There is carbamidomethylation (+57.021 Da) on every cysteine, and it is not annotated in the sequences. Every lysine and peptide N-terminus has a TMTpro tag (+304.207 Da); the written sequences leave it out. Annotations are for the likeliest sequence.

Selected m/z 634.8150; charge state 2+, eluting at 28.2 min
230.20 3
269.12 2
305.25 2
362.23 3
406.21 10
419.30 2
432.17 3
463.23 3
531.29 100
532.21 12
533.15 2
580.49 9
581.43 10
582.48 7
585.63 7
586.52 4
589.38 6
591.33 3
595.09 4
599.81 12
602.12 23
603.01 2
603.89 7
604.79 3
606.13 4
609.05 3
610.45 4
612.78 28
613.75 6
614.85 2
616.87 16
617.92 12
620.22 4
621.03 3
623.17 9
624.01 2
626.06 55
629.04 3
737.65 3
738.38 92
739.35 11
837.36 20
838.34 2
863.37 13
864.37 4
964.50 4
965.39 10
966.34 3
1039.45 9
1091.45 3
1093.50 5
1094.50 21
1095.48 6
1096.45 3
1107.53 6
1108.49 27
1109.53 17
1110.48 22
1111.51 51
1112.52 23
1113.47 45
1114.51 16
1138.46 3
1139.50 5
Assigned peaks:
m/z 531.29: y4
m/z 738.38: b4
m/z 626.06: precursor-H2O^2
m/z 1094.50: b7
m/z 837.36: b5
m/z 863.37: y7
m/z 532.21: y4 13C
m/z 739.35: b4 13C
m/z 965.39: b6
m/z 406.21: b1
m/z 623.17: b3
m/z 1095.48: b7 13C
m/z 864.37: y7 13C
m/z 966.34: b6 13C
m/z 463.23: b2
m/z 432.17: y3
m/z 624.01: b3 13C
m/z 838.34: b5 13C
Candidate peptides:
  TGCDVQER (prob. 0.99)
Formula: C44[13C]7H86N14[15N]2O19S
Calculated monoisotopic mass: 1267.6151 Da
Explained intensity: 46%
Bonds covered: 7 of 7
Protein match: ATPase family gene 2 protein homolog B (AFG2B, Q9BVQ7)
Observed mass: 1267.615 Da
Residues the ladder does not order: none

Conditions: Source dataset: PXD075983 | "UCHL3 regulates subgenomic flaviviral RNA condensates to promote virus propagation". The sample analysed here came from Homo sapiens. The sample: strain: HEK293; material: streptavidin pulldown of cell lysate; extract: biotinylated proteins (BASU proximity labelling, streptavidin enrichment); mixed conditions: ZIKV sfRNA-BoxB or control RNA motif, Zika virus or mock infection. Digestion enzyme: trypsin. The instrument was Q Exactive HF, and the fragmentation method was CID. Fragment masses are of low resolution, good to about 0.5 m/z.